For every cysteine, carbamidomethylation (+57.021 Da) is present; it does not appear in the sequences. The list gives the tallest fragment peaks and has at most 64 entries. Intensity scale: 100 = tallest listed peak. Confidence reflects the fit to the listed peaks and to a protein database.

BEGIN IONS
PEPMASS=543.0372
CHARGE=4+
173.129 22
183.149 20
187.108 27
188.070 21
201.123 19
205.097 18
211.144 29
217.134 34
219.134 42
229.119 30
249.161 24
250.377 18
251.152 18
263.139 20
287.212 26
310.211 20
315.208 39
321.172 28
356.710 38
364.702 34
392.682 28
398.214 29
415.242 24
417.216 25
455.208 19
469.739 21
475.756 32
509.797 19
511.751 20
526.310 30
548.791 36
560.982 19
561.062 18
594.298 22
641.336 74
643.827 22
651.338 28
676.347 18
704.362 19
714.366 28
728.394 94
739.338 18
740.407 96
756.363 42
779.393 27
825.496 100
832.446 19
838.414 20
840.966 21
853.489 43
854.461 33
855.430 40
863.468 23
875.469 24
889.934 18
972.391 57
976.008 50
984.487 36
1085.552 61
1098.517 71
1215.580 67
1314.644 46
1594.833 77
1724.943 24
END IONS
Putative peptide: RGPSKDVINEVERNLQDSL - 99%
Mass error: +0.5 ppm; Matched intensity: 32%; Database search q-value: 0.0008; Protein's organism: Caenorhabditis elegans; Observed mass: 2168.120 Da; Order taken from the database: R1-S4, N9-E10, V11-N14, Q16-D17, S18-L19
Explained peaks: 201.12: y2-H2O | 219.13: y2 | 321.17: b6++ | 398.21: b4 | 475.76: b9-NH3++ | 526.31: b5 | 548.79: b10++ | 641.34: b6 | 740.41: b7 | 825.50: a8 | 853.49: b8 | 854.46: b15++ | 976.01: b17++ | 1594.83: b14

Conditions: This one is from Caenorhabditis elegans. Sample details: strain: syp-4::ha(ie29); gfp::cosa-1(meIs8); genotype: HA-tagged SYP-4, GFP-tagged COSA-1; material: meiotic nuclei from germline; time: young adult (48 hours after L1); medium: peptone-enriched nematode growth medium with E. coli OP50; treatment: bait: anti-HA antibody (SYP-4::HA); extract: anti-HA immunoprecipitation, in-gel digestion. Cleavage enzyme: chymotrypsin.